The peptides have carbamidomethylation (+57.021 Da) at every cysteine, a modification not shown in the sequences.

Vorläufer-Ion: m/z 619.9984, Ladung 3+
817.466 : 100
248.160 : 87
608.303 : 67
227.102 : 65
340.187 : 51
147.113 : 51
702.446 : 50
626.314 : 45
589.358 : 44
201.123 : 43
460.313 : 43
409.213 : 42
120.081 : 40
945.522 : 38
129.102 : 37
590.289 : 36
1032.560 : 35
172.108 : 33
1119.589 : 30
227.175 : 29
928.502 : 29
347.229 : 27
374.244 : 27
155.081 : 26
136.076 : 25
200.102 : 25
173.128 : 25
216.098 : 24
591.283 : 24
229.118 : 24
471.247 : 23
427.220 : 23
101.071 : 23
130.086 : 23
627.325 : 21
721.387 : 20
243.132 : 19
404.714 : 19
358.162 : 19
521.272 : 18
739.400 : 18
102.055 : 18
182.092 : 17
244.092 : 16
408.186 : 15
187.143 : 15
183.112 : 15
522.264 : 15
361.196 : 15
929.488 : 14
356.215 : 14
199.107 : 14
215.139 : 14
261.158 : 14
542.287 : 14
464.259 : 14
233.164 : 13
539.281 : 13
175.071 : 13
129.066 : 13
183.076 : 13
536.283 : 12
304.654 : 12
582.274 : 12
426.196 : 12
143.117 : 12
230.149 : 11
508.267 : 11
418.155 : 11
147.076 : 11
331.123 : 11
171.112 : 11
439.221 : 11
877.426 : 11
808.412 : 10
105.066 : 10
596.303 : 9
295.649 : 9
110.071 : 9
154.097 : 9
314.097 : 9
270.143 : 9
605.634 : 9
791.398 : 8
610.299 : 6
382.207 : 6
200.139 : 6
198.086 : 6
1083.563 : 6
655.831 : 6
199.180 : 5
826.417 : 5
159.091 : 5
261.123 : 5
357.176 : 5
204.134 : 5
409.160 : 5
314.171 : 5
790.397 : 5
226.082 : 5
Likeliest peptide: QAPELSLSSQDLELVTK (99%)
Calculated monoisotopic mass: 1856.9731 Da; Mass error: +0.1 ppm; Matched intensity: 71%; Cleavages seen: 14 of 16; Protein match: DNA fragmentation factor subunit alpha (DFFA, O00273); Protein positions: 249-265; Observed mass: 1856.973 Da; Order not shown by the fragments: Q1-A2, P3-E4
Peak annotations: a1 101.071, imm E 102.055, y1-H2O 129.102, y1-NH3 130.086, int. SS-CO 147.076, y1 147.113, a2 172.108, int. LS-CO 173.128, int. SS 175.071, b2-H2O 182.092, b2-NH3 183.076, int. LS-H2O 183.112, int. SQ-H2O 198.086, int. PE-CO 199.107, b2 200.102, int. LS 201.123, int. EL-CO 215.139, int. SQ 216.098, int. PE 227.102, int. DL 229.118, y2-H2O 230.149, int. EL 243.132, int. QD 244.092, y2 248.160, int. SQD 331.123, int. PEL 340.187, y3 347.229, int. LEL 356.215, int. QDL 357.176, int. DLE 358.162, b4-H2O 408.186, int. SSQD 418.155, b4 426.196, int. PELS 427.220, y4 460.313, y8-H2O^2 464.259, int. DLEL 471.247, y9-NH3^2 508.267, b5-H2O 521.272, b5-NH3 522.264, b5 539.281, y5 589.358, b6-H2O 608.303, b6 626.314, y6 702.446, b7-H2O 721.387, b7 739.400, b8-H2O 808.412, y7 817.466, b8 826.417, y8-NH3 928.502, p^2 929.488, y8 945.522, y9 1032.560, y10 1119.589

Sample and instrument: Organism(s): Homo sapiens. The sample: material: colorectal tissue, microdissected cells (FFPE); clinical group: adenoma. The digestion used trypsin. The method of fragmentation was HCD.